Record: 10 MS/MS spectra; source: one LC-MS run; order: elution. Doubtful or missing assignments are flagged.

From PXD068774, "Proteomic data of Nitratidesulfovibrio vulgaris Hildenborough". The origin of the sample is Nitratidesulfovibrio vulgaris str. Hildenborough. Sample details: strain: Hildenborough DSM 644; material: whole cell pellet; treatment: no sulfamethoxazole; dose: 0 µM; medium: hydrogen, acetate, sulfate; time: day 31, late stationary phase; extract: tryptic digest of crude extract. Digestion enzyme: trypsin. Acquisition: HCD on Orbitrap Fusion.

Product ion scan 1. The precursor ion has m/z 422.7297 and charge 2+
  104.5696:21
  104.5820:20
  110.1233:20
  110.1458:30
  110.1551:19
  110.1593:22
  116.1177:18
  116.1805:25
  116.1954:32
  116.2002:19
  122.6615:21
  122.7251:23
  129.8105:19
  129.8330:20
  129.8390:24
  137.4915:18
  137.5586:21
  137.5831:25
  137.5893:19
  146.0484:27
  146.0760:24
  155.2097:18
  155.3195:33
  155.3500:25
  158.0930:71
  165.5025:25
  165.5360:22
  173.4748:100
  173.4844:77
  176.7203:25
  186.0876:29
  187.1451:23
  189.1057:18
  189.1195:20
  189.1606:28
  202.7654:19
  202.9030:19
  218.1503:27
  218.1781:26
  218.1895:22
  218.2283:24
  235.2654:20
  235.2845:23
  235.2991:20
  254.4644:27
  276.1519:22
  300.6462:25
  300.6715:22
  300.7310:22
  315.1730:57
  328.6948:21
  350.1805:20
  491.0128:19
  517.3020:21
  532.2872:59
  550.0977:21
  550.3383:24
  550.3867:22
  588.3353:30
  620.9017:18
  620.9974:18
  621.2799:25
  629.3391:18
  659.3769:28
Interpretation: NAAADIAAK, probable
Organism: Nitratidesulfovibrio vulgaris
Matched peaks:
y2: 218.1503
y5: 517.3020
y6: 588.3353
y7: 659.3769
b2: 186.0876
a2: 158.0930

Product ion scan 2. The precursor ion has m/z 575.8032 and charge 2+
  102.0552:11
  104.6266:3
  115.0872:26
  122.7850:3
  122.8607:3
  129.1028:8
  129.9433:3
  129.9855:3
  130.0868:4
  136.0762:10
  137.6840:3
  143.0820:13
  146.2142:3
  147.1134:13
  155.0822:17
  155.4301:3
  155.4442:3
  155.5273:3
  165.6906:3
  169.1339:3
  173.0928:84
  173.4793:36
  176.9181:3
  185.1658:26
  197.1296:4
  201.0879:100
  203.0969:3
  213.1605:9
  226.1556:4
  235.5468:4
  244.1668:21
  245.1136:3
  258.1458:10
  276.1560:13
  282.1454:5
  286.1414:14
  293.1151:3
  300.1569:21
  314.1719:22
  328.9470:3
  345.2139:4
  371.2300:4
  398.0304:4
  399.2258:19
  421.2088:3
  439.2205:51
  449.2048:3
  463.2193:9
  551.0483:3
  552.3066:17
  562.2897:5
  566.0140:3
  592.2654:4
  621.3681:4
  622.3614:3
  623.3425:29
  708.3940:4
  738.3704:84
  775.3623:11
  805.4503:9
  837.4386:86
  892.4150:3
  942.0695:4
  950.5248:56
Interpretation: AEIVDAIYEK, secure
Organism: Nitratidesulfovibrio vulgaris
Matched peaks:
y1: 147.1134
y2: 276.1560
y3: 439.2205
y4: 552.3066
y5: 623.3425
y6: 738.3704
y7: 837.4386
y8: 950.5248
b2: 201.0879
b3: 314.1719
y1-H2O: 129.1028
y1-NH3: 130.0868
y2-H2O: 258.1458
y3-H2O: 421.2088
a2: 173.0928
int IV-CO: 185.1658
int IV: 213.1605
int VDA: 286.1414
int YE: 293.1151
int DAI: 300.1569
int IVDA: 399.2258
int DAIY: 463.2193
imm(E): 102.0552
imm(Y): 136.0762

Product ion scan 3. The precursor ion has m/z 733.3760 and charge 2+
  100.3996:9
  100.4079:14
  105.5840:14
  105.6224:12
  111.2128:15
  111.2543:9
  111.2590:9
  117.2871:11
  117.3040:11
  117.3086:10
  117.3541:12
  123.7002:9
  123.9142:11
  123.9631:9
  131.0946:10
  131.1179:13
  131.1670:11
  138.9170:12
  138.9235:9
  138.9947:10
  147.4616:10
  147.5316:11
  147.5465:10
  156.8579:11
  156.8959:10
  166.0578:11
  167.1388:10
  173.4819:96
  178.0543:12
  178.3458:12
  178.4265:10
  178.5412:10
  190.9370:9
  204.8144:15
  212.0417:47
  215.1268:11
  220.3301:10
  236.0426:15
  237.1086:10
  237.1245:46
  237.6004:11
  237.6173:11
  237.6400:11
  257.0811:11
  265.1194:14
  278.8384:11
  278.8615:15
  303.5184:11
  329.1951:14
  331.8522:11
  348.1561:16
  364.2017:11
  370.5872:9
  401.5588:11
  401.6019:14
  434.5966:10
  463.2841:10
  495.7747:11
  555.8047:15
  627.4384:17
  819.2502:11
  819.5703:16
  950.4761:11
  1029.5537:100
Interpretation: TYTAPGGAAYALPGR, uncertain
Matched peaks:
y3: 329.1951
y11: 1029.5537
b2: 265.1194
b3-H2O: 348.1561
a2: 237.1245

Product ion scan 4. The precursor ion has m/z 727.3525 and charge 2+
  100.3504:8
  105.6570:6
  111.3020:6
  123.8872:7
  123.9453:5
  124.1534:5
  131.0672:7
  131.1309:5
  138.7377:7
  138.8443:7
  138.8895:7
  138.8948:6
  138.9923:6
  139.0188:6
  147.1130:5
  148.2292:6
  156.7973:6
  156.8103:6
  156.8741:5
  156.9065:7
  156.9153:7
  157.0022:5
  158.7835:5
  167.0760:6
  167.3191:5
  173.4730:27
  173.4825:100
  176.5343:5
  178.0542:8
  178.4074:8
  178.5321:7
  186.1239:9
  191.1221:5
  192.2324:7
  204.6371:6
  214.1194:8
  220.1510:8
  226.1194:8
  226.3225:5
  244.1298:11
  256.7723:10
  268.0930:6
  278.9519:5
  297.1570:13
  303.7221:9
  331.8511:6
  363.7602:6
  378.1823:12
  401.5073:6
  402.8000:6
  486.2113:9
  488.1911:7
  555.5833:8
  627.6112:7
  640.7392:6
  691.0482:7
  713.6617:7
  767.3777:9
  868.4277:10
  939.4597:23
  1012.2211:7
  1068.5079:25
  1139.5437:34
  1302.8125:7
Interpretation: AATAAEATFLEC(+57.02)AK, secure
Organism: Nitratidesulfovibrio vulgaris
Matched peaks:
y1: 147.1130
y3: 378.1823
y6: 767.3777
y7: 868.4277
y8: 939.4597
y9: 1068.5079
y10: 1139.5437
b3: 244.1298
b3-H2O: 226.1194
b4-H2O: 297.1570

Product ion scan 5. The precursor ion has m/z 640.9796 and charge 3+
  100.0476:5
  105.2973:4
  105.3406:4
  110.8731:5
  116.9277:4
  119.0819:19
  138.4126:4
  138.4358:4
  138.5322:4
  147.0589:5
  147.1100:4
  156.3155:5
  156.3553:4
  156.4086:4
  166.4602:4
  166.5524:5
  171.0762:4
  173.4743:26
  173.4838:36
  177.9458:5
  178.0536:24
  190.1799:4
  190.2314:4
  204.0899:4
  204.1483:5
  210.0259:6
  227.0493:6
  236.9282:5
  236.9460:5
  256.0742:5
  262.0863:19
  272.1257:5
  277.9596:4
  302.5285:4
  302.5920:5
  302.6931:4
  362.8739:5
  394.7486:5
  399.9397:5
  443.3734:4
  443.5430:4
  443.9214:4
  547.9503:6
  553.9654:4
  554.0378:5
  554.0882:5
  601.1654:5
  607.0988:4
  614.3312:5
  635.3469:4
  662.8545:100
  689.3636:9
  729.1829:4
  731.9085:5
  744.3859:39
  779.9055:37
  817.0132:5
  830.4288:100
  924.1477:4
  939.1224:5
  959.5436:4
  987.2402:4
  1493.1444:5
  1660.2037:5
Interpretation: TC(+57.02)TAYPAVRPDVEATGGR, probable
Organism: Nitratidesulfovibrio vulgaris
Matched peaks:
y7: 689.3636
y12^2: 614.3312
y13^2: 662.8545
y14^2: 744.3859
y15^2: 779.9055
y16^2: 830.4288
b2: 262.0863

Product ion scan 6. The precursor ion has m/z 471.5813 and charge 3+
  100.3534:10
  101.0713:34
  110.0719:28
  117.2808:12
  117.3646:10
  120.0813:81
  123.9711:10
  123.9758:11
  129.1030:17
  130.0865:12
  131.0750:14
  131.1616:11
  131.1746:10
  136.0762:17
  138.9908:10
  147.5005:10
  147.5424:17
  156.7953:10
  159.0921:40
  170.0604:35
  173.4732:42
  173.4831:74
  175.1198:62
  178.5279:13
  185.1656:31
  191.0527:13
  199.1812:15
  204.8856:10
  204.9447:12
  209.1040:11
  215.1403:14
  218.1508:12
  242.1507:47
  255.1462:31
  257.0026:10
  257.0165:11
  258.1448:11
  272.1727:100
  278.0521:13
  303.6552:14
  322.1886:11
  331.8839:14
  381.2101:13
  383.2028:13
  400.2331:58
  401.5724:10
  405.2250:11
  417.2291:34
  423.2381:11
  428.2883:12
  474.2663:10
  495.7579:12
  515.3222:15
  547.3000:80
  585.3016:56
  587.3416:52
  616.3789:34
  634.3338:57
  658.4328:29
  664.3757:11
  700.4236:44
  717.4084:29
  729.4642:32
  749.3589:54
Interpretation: LAHTLQDSFQPR, secure
Organism: Nitratidesulfovibrio vulgaris
Matched peaks:
y1: 175.1198
y2: 272.1727
y3: 400.2331
y4: 547.3000
y5: 634.3338
y6: 749.3589
y8^2: 495.7579
b3: 322.1886
b4: 423.2381
b6: 664.3757
y2-NH3: 255.1462
y3-NH3: 383.2028
b4-H2O: 405.2250
imm(Q): 101.0713
imm(H): 110.0719
imm(F): 120.0813

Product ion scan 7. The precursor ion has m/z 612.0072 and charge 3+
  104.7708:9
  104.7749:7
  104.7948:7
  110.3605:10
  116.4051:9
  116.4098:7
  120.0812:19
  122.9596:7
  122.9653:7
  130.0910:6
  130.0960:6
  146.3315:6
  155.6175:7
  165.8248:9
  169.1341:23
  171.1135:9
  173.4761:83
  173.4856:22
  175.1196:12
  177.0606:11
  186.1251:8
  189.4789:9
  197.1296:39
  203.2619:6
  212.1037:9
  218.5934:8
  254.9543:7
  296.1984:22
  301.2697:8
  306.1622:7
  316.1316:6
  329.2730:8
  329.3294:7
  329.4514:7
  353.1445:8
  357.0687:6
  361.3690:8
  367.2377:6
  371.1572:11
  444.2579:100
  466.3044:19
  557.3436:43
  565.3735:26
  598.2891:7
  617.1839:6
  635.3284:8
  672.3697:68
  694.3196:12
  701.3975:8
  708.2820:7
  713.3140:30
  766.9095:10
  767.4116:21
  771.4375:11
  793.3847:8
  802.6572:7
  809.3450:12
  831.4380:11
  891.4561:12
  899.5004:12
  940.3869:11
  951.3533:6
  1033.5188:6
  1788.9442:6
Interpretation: LGVPVVPGSEGAVDIPTAR, secure
Organism: Nitratidesulfovibrio vulgaris
Matched peaks:
y1: 175.1196
y4: 444.2579
y5: 557.3436
y6: 672.3697
y7: 771.4375
y9: 899.5004
y13^2: 635.3284
b2: 171.1135
b4: 367.2377
b5: 466.3044
b6: 565.3735
int VPV: 296.1984
int PGSE: 371.1572

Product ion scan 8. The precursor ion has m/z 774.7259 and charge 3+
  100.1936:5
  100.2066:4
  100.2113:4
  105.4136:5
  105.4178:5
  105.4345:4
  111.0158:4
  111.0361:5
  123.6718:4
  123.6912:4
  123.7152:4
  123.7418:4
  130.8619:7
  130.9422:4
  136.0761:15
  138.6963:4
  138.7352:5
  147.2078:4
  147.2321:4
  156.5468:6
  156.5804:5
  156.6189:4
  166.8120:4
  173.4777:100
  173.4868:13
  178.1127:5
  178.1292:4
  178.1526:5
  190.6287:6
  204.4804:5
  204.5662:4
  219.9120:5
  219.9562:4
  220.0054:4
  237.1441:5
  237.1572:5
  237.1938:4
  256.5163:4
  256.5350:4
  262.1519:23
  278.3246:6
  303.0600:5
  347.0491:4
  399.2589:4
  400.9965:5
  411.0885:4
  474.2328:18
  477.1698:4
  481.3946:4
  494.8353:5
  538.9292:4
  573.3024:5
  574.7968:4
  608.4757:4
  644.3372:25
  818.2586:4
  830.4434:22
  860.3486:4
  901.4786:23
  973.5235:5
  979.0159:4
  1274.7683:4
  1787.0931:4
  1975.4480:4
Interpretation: VDYYGTPTPISQVASVAVPDSR, probable
Organism: Nitratidesulfovibrio vulgaris
Matched peaks:
y2: 262.1519
y4: 474.2328
y5: 573.3024
y6: 644.3372
y8: 830.4434
y9: 901.4786
imm(Y): 136.0761

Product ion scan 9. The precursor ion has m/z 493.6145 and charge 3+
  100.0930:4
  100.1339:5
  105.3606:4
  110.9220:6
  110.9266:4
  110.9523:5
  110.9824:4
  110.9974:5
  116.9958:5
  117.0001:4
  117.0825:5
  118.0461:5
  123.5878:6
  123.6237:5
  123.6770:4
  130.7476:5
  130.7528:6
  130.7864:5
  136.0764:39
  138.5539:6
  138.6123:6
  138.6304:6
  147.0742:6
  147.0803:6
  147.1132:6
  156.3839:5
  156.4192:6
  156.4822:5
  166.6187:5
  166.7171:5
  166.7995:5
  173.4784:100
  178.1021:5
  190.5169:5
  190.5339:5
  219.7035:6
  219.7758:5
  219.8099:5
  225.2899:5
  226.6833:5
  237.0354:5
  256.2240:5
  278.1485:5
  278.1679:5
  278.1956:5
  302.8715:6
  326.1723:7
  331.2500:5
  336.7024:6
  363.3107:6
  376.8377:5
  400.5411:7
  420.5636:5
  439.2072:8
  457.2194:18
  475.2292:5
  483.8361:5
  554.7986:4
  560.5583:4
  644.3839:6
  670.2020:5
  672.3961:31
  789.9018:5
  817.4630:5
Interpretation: KTMVLAYPLDLSK, probable
Organism: Nitratidesulfovibrio vulgaris
Matched peaks:
y1: 147.1132
y6: 672.3961
y6^2: 336.7024
b6: 644.3839
b5-H2O^2: 278.1679
imm(Y): 136.0764

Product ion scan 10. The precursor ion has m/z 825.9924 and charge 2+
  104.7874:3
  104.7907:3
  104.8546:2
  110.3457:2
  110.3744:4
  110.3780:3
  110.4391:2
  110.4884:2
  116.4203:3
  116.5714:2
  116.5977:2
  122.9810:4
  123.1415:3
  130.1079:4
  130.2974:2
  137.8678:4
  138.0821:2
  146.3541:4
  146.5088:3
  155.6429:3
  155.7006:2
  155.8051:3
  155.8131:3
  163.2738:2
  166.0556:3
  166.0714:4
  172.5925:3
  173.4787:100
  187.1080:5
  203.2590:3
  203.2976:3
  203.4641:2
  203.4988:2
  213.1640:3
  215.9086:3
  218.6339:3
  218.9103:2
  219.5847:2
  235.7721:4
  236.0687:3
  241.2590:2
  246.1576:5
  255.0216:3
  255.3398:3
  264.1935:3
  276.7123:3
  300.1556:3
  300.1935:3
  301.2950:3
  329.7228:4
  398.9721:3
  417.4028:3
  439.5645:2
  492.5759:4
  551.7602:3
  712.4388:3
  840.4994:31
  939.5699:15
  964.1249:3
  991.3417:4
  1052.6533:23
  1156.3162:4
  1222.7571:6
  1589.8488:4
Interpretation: SVLEGIIVPLAVVDAR, probable
Organism: Nitratidesulfovibrio vulgaris
Matched peaks:
y2: 246.1576
y8: 840.4994
y9: 939.5699
y10: 1052.6533
y12: 1222.7571
b2: 187.1080
b3: 300.1935
int LEG: 300.1556